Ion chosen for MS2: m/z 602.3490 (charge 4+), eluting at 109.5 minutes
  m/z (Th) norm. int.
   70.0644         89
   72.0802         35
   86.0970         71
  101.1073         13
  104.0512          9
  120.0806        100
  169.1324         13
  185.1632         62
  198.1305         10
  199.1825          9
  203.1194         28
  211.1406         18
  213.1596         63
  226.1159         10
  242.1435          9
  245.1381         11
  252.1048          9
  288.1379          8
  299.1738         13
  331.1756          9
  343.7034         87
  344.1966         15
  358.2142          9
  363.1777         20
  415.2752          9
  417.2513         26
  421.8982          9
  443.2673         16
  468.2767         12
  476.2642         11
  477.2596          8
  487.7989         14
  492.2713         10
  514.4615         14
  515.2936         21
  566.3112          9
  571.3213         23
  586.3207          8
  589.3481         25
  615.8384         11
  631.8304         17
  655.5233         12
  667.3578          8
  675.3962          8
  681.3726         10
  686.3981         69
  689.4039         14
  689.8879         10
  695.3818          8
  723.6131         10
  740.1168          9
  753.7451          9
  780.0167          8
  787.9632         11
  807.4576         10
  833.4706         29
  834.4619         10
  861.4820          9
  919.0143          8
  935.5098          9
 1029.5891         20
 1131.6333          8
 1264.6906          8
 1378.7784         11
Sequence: LVMVGAPEKPLELPVFPLLMGR, very strong
Mods: none
Molecular formula: C113H188N26O27S2
Monoisotopic mass: 2405.3579 Da
Cleavages seen: 11 of 21
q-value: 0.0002
Neutral mass: 2405.367 Da
Annotated peaks: 120.0806 Imm-F, 70.0644 Imm-P, 343.7034 y6^2, 86.0970 Imm-L/I, 686.3981 y6, 213.1596 b2, 185.1632 a2, 72.0802 Imm-V, 833.4706 y7, 589.3481 y5, 571.3213 b6, 515.2936 y9^2, 363.1777 y3, 1029.5891 y9, 443.2673 b4, 344.1966 b3, 101.1073 Imm-K, 468.2767 internal EKPL, 476.2642 y4, 226.1159 internal GAP, 104.0512 Imm-M, 358.2142 internal FPL, 415.2752 a4, 861.4820 y15-NH3^2, 288.1379 internal MVG, 1264.6906 b12

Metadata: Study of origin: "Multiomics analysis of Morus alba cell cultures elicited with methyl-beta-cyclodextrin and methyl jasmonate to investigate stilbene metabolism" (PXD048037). Biological source: Morus alba. Peptides were produced with trypsin as the protease. Data were collected with CID fragmentation on 6550 iFunnel Q-TOF LC/MS.